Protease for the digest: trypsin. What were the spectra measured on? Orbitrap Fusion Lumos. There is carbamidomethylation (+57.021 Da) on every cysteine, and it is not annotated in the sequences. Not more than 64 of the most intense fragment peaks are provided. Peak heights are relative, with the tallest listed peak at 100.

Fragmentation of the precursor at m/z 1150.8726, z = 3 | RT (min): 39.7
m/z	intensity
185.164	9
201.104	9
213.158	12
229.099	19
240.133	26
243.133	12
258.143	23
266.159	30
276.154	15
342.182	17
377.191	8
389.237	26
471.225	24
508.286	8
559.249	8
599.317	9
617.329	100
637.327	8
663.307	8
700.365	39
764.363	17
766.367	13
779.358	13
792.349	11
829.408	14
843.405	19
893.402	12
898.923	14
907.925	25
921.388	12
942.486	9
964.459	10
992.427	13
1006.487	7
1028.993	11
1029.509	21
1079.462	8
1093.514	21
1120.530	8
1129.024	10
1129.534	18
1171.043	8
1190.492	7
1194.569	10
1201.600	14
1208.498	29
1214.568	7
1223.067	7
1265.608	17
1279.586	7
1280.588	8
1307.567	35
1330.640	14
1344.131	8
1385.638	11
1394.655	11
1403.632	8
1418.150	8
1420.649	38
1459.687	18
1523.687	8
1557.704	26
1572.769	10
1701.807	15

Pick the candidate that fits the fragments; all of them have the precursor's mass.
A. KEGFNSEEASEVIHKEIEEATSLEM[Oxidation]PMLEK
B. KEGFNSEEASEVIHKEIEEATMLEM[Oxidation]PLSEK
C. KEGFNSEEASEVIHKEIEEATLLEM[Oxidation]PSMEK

A, i.e. KEGFNSEEASEVIHKEIEEATSLEM[Oxidation]PMLEK.

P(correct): 0.99
Annotation:
276.15  y2 +EK
389.24  y3 +L
617.33  y5 +PM
764.36  y6 +M[Oxidation]
893.40  y7 +E
1006.49  y8 +L
1093.51  y9 +S
1194.57  y10 +T
1265.61  y11 +A
1394.66  y12 +E
1523.69  y13 +E
258.14  b2 +KE
663.31  b6
792.35  b7 +E
921.39  b8 +E
992.43  b9 +A
1079.46  b10 +S
1208.50  b11 +E
1307.57  b12 +V
1420.65  b13 +I
1557.70  b14 +H
779.36  b14++
843.41  b15++ +K
907.93  b16++ +E
964.46  b17++ +I
1028.99  b18++ +E
1129.02  b20++ +EA
1223.07  b22++ +TS
1344.13  b24++ +LE
599.32  y5-H2O
700.37  y6-CH4SO
829.41  y7-CH4SO
942.49  y8-CH4SO
1201.60  y11-CH4SO
1330.64  y12-CH4SO
1459.69  y13-CH4SO
1572.77  y14-CH4SO
1701.81  y15-CH4SO
240.13  b2-H2O
559.25  b5-NH3
1190.49  b11-H2O
1403.63  b13-NH3
898.92  b16-H2O++
1171.04  b21-NH3++
1129.53  prec-CH4SO+++
185.16  internal-VI-CO
201.10  internal-PM-CO
213.16  internal-VI
229.10  internal-PM
243.13  internal-EI
266.16  internal-HK
342.18  internal-PML
471.23  internal-PMLE
508.29  internal-IHKE